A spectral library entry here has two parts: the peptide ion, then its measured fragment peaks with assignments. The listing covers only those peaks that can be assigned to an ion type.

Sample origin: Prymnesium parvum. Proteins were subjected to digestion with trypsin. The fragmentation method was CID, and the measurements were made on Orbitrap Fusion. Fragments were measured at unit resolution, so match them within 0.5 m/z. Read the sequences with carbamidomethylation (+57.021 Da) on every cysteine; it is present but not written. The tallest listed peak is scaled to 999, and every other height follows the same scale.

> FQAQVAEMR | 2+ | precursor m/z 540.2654
259.13 229 b2-17
276.15 999 b2
306.14 215 y2
347.22 231 b3
435.30 185 y3
475.25 139 b4
506.30 382 y4
574.27 153 b5
605.34 185 y5
733.42 120 y6
804.51 651 y7
Estimated confidence: almost certain, 99%

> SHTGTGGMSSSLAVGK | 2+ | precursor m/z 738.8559
225.10 172 b2
303.23 65 y3
308.06 74 b3-18
326.18 87 b3
466.21 76 b5-18
484.26 73 b5
729.36 72 b8
729.82 999 precursor-18^2
748.38 101 y8
936.59 53 y10
993.50 154 y11
994.56 70 y11+i
1151.64 272 y13
1152.56 148 y13+i
1234.65 90 y14-18
1252.65 468 y14
1253.64 232 y14+i
1273.63 176 b14
1274.58 152 b14+i
Estimated confidence: almost certain, 99%

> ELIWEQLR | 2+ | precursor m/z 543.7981
175.17 141 y1
215.15 159 a2
225.10 42 b2-18
243.15 239 b2
288.22 179 y2
338.24 237 b3-18
356.23 162 b3
366.24 107 y5^2
416.32 458 y3
417.31 81 y3+i
422.76 198 y6^2
527.31 194 y4-18
528.36 90 y4-18+i
534.76 333 precursor-18^2
653.34 150 b5-18
731.39 999 y5
732.40 330 y5+i
844.49 230 y6
845.51 130 y6+i
894.52 90 b7-18
Estimated confidence: almost certain, 99%

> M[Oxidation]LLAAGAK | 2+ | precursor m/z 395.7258
129.10 70 y1-18
147.14 207 y1
218.11 96 y2
233.15 623 a2
261.09 368 b2
374.24 137 b3
387.19 999 precursor-18^2
417.18 185 y5
530.32 798 y6
643.47 60 y7
644.36 130 b7
645.31 58 b7+i
Estimated confidence: highly likely, 95%

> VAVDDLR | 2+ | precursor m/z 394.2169
143.17 158 a2
171.12 401 b2
175.21 25 y1
288.30 188 y2
309.21 72 y5^2
403.29 28 y3
500.27 118 b5
518.26 254 y4
617.36 999 y5
688.36 122 y6
Estimated confidence: almost certain, 99%

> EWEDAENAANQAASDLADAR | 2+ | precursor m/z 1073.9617
660.46 410 y6
747.37 589 y7
794.55 367 y16^2
818.46 430 y8
889.21 999 y9
916.56 259 y18^2
927.52 284 b8-18
1017.72 314 y10
1131.61 450 y11
1202.51 558 y12
1311.66 254 b12-18
1387.63 567 y14
1587.79 234 y16
1602.76 328 b15
Estimated confidence: almost certain, 99%